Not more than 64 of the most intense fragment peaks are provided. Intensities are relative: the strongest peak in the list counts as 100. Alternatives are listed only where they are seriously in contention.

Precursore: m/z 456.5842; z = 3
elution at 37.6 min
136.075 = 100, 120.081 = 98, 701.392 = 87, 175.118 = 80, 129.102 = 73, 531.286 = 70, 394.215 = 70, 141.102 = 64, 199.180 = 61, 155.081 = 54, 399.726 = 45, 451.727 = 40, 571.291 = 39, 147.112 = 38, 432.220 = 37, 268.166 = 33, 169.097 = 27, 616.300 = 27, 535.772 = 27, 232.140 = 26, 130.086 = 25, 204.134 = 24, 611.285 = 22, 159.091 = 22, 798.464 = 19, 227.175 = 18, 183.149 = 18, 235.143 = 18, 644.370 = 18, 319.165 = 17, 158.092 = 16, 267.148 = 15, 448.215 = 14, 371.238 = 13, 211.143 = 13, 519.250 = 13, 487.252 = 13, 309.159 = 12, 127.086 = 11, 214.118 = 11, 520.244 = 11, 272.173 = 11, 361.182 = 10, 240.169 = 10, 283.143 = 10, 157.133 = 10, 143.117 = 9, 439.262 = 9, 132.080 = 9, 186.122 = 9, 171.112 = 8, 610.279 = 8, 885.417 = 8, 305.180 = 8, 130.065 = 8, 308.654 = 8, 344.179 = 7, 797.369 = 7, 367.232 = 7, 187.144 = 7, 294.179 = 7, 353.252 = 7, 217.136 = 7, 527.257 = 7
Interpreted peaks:
158.09 → y1-NH3
175.12 → y1
186.12 → y3++
199.18 → a2
227.18 → b2
371.24 → y3
394.22 → y6++
451.73 → y7++
527.26 → y9-NH3++
535.77 → y9++
571.29 → y10++
885.42 → y7-NH3
Ranking:
* IIAPAN[+0.9840]MERPVR (99%)
Chemical formula: C59H102N18O17S; Monoisotopic mass: 1366.7391 Da; Mass error: -6.1 ppm; Share of listed intensity explained: 24%; Bond coverage: 6 of 11; From protein: Abl interactor 1 (Abi1, Q8CBW3); Residues: 124-135; Neutral mass: 1366.731 Da; Stretches of unproven order: P4-A5, M7-R9, P10-V11

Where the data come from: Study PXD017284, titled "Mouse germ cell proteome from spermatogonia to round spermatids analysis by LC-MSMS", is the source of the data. Biological source: Mus musculus. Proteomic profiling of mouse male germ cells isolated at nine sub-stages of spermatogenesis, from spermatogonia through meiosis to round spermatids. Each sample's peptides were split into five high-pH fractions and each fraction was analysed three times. Sample details: material: male germ cells; fraction: fraction 3. enzyme=trypsin. For these measurements the instrument was Q Exactive HF and fragmentation was done by HCD.